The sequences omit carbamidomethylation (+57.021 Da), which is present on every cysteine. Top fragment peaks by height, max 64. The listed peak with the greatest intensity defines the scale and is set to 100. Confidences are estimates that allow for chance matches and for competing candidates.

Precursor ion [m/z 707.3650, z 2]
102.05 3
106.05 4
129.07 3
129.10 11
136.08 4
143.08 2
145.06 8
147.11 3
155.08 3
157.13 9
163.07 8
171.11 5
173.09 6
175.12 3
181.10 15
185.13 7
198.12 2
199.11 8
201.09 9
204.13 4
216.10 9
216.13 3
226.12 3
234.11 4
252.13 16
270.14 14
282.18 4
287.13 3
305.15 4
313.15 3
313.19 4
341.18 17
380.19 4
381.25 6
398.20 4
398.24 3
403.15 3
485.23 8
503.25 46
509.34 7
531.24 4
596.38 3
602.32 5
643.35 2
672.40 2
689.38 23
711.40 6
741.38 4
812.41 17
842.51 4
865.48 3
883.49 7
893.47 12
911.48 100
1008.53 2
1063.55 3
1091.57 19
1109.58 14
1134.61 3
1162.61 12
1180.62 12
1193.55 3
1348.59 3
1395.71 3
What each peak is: 102.05: imm E, 106.05: y1, 129.07: int AG, 143.08: int AA, 145.06: y2-H2O, 157.13: int LA-CO, 163.07: y2, 171.11: int AV, 173.09: a2, 181.10: int PT-H2O, 185.13: int LA, 198.12: int SK-H2O, 199.11: int PT, 201.09: b2, 216.10: y3-H2O, 216.13: int SK, 234.11: y3, 252.13: int PTA-H2O, 270.14: int PTA, 282.18: int PLA, 287.13: y4-H2O, 305.15: y4, 313.19: int SKP, 341.18: int PTAA, 381.25: int PLAV, 398.20: int PTAAG, 403.15: b4, 485.23: y6-H2O, 503.25: y6, 531.24: b5, 602.32: y7, 741.38: b7, 812.41: b8, 865.48: y10-H2O, 883.49: y10, 893.47: b9-H2O, 911.48: b9, 1008.53: b10, 1091.57: b11-H2O, 1109.58: b11, 1162.61: b12-H2O, 1180.62: b12
Top hit: AEDSKPLAVPTAAGS
P(correct): 99%
Chemical formula: C60H100N16O23; Intensity explained: 81%; Bonds covered: 11 of 14; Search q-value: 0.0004; Residues whose order the peaks leave open: A1-E2, D3-S4, P6-L7

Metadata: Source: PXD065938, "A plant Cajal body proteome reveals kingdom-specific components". The analysed material came from Nicotiana benthamiana. Sample conditions: material: leaf nuclear fractions and isolated Cajal bodies; extract: fluorescence-activated sorted nuclei and particles, crosslink reversed; method: label-free, Orbitrap Exploris 480, top20 HCD; pooled peak list. Digest: trypsin. Where isotope peaks gave a fragment's charge, it was converted to its singly charged m/z.